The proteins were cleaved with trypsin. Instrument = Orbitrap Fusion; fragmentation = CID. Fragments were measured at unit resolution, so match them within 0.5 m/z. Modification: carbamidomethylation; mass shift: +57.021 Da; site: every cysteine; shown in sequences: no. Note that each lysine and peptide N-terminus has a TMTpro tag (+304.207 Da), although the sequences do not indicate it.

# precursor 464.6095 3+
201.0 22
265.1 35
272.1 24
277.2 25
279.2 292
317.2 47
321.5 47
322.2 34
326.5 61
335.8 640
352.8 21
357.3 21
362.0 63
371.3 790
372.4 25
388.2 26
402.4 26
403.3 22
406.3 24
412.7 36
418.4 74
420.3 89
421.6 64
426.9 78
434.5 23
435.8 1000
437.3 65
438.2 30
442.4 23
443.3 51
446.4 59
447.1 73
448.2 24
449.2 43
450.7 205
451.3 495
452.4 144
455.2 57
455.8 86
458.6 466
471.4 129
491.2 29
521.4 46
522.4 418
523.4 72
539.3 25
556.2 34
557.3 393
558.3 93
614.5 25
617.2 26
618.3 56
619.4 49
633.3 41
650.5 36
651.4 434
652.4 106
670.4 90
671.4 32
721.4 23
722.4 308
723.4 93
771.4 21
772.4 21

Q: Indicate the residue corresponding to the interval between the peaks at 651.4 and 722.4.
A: The spacing comes out at 71.0. That corresponds to alanine (A), residue mass 71.0.

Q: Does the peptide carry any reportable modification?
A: No modifications to list.

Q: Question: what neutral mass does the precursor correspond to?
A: 1390.807 Da, found by subtracting 1.00728 from the m/z and multiplying the difference by 3.

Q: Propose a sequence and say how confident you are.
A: DHLAEAK
Estimated probability: 0.99

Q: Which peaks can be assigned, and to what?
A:
b2 2+ 279.2
b3 2+ 335.8
b4 2+ 371.3
b1 420.3
b5 2+ 435.8
y1 451.3
y1 iso1 452.4
precursor-H2O 3+ 458.6
b6 2+ 471.4
y2 522.4
y2 iso1 523.4
b2-H2O 539.3
b2 557.3
b2 iso1 558.3
y3 651.4
b3 670.4
b3 iso1 671.4
y4 722.4

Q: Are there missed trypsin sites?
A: It has none.